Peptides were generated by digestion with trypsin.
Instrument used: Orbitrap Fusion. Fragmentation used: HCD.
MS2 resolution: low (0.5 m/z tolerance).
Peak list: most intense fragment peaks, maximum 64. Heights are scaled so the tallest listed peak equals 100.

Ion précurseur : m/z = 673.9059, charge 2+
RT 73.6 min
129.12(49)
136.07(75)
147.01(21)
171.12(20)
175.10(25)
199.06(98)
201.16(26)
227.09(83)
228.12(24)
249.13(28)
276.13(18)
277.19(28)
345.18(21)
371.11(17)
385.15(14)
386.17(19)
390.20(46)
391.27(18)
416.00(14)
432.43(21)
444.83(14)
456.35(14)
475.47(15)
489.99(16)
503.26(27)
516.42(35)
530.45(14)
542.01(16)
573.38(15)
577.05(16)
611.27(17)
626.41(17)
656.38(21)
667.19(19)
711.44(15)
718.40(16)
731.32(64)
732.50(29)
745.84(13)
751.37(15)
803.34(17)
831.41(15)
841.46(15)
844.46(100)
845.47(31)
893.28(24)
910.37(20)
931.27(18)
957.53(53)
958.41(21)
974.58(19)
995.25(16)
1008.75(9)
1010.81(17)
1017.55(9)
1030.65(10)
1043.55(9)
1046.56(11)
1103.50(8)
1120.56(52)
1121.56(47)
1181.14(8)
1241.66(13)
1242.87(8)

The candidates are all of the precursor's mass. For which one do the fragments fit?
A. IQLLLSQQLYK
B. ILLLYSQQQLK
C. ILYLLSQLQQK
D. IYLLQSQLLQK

The answer is C.

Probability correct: 99%
Peak annotations: y7 844.46, a2 199.06, b2 227.09, imm. Y 136.07, y6 731.32, y8 957.53, y9 1120.56, y1-H2O 129.12, b3 390.20, y4 516.42, y7 isotope 845.47, y6 isotope 732.50, b4 503.26, y8 isotope 958.41, y1 147.01, y3-NH3 386.17, b7 831.41, y3-H2O 385.15, y9-NH3 1103.50